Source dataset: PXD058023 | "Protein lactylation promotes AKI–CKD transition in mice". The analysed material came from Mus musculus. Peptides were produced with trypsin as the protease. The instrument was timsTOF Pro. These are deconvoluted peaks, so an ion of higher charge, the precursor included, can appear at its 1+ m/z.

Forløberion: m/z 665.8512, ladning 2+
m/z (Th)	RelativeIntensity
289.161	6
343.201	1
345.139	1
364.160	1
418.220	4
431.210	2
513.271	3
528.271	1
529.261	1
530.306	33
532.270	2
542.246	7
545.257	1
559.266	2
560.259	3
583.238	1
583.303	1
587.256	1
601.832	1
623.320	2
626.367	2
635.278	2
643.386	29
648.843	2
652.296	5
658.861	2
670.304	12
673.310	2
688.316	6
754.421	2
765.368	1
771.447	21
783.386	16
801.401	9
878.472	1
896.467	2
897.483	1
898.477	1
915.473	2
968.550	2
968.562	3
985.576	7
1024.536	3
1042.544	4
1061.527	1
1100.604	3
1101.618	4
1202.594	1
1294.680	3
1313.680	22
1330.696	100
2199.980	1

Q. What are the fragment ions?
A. y2 +NR = 289.161, y4 +LQ = 530.306, y5 +I = 643.386, y6 +Q = 771.447, y7 +K[hydroxyisobutyryl] = 985.576, y8 +D = 1100.604, b4 = 560.259, b5 +Q = 688.316, b6 +I = 801.401, b8 +LQ = 1042.544, y4-NH3 = 513.271, y5-NH3 = 626.367, y6-NH3 = 754.421, y7-NH3 = 968.550, b4-H2O = 542.246, b5-H2O = 670.304, b6-H2O = 783.386, b7-H2O = 896.467, b8-H2O = 1024.536, precursor = 1330.696

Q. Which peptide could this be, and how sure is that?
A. ETDK[hydroxyisobutyryl]QILQNR (high)

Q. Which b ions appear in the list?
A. b4, b5, b6 and b8.